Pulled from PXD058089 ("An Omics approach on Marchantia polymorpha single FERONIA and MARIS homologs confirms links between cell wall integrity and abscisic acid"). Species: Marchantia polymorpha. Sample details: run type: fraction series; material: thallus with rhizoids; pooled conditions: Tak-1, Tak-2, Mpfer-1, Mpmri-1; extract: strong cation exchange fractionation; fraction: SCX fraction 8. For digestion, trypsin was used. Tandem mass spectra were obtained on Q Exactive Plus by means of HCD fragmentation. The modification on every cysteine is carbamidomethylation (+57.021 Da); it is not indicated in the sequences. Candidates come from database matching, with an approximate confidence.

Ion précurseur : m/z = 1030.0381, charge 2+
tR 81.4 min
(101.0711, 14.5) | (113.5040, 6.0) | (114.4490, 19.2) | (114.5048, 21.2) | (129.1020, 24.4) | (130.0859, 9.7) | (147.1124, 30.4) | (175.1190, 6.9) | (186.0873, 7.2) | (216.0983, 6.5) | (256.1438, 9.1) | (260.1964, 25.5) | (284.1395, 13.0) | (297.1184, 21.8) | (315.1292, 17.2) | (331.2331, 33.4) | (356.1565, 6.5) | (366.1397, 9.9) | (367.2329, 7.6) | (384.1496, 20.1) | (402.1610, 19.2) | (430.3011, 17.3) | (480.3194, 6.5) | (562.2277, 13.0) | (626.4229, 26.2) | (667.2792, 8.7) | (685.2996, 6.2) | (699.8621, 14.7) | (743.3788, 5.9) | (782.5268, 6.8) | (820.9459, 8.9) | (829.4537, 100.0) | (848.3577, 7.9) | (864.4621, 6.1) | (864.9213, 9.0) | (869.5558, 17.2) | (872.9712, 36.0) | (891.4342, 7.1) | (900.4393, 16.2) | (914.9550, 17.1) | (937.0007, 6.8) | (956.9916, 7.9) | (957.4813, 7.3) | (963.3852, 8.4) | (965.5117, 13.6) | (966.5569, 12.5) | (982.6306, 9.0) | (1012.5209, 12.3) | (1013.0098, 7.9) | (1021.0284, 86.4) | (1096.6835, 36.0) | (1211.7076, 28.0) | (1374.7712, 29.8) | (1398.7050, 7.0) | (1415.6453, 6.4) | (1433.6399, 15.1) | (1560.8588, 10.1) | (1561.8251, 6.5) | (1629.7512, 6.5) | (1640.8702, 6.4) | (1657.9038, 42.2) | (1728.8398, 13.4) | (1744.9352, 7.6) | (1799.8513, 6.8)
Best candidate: EGQSPWYDNLSRPVVALK (99%)
Modified residues: none | Molecular formula: C93H143N25O28 | Precursor error: +4.0 ppm | Intensity explained: 84% | Backbone bonds with an ion: 16 of 17 | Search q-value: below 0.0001 | Order not shown by the fragments: P13-V14
Fragment ions: 829.4537: y14^2, 1021.0284: parent-18^2, 1657.9038: y14, 872.9712: y15^2, 1096.6835: y10, 331.2331: y3, 147.1124: y1, 1374.7712: y12, 1211.7076: y11, 626.4229: y6, 260.1964: y2, 129.1020: y1-18, 297.1184: b3-18, 384.1496: b4-18, 402.1610: b4, 430.3011: y4, 869.5558: y8, 315.1292: b3, 900.4393: b16^2, 1433.6399: b12, 101.0711: imm Q, 965.5117: y17^2, 1728.8398: b15, 284.1395: internal-PW, 562.2277: internal-PWYD, 1560.8588: y13, 130.0859: y1-17, 256.1438: internal-PW-28, 864.9213: b15^2, 982.6306: y9, 820.9459: y14-17^2, 667.2792: b6-18, 963.3852: b8, 848.3577: b7, 367.2329: internal-PVVA, 1744.9352: y15, 186.0873: internal-GQ, 891.4342: b16-18^2, 1799.8513: b16, 937.0007: y16^2, 782.5268: y7, 480.3194: internal-PVVAL, 1629.7512: b14, 216.0983: internal-QS, 1640.8702: y14-17, 1415.6453: b12-18, 685.2996: b6, 864.4621: y15-17^2